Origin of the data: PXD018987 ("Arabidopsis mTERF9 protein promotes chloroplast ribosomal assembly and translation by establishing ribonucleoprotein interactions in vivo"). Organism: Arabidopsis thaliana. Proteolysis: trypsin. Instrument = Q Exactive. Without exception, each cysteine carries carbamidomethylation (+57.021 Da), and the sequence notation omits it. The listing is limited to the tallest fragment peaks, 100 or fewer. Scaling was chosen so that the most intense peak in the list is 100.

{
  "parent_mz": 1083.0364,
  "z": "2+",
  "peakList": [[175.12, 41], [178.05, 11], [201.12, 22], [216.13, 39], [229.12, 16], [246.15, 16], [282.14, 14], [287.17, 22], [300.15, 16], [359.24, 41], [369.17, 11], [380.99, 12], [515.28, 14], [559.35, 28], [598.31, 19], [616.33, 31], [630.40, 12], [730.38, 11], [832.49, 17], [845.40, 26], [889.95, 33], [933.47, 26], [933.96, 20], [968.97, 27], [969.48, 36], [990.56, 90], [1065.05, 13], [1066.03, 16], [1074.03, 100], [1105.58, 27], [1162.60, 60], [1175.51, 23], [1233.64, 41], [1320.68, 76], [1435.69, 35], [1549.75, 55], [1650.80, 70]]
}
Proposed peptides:
1. EVASKTNDSAGDGTTTASILAR, very high, 99%
Mods: none | Chemical formula: C87H149N27O37 | Theoretical neutral mass: 2164.0608 Da | Mass error: -1.2 ppm | Explained intensity: 92% | Bonds covered: 17 of 21 | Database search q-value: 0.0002 | Precursor neutral mass: 2164.058 Da
Assigned peaks: 175.12 y1, 201.12 a2, 216.13 int(SK), 229.12 b2, 246.15 y2, 282.14 b3-H2O, 300.15 b3, 359.24 y3, 369.17 b4-H2O, 515.28 b5, 559.35 y5, 598.31 b6-H2O, 616.33 b6, 630.40 y6, 730.38 b7, 832.49 y8, 845.40 b8, 889.95 y18²⁺, 933.47 y19²⁺, 968.97 y20²⁺, 969.48 y20²⁺ 13C, 990.56 y10, 1074.03 prec-H2O²⁺, 1105.58 y11, 1162.60 y12, 1175.51 b12, 1233.64 y13, 1320.68 y14, 1435.69 y15, 1549.75 y16, 1650.80 y17